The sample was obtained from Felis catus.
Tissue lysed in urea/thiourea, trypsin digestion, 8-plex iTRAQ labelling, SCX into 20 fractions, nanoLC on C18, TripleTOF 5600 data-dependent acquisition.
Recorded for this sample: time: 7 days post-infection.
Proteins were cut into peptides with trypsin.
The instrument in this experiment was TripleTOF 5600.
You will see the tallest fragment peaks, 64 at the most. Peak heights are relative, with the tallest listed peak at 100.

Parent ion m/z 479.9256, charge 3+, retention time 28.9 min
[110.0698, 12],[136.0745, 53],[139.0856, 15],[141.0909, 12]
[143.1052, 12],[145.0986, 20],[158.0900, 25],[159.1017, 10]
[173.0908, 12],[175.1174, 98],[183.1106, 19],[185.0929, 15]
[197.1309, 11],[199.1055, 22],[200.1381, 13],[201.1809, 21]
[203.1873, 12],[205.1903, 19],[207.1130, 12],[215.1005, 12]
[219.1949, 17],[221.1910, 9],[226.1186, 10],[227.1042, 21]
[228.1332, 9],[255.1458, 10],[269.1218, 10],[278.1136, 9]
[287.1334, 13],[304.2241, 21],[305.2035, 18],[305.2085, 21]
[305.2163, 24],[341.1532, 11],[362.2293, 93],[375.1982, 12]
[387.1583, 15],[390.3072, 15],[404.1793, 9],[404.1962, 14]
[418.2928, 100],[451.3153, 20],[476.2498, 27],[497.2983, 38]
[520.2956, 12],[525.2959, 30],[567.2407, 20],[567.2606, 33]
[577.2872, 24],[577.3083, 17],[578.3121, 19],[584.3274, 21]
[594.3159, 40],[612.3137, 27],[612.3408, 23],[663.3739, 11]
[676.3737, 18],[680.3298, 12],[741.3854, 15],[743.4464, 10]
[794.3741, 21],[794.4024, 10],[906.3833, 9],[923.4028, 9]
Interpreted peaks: 175.12 = y1+ +R, 567.24 = y4+ +YND, 680.33 = y5+ +L, 794.37 = y6+ +N, 418.29 = b1+ +[iTRAQ8plex]-L, 158.09 = y1-NH3+, 387.16 = y3-NH3+, 906.38 = y7-NH3+, 136.07 = Y immonium, 305.21 = whole tag
Possible sequences:
- [iTRAQ8plex]-LPENLYNDR [99%]
Molecular formula: C56[13C]7H100N17[15N]O20
Monoisotopic mass: 1436.7566 Da
Share of listed intensity explained: 28%
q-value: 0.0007
Protein: Cytochrome b-c1 complex subunit 7 (UQCRB, A0ABI7YQP3)
Residues: 51-59
Species: Felis catus
Residues the ladder does not order: P2-E3, Y6-D8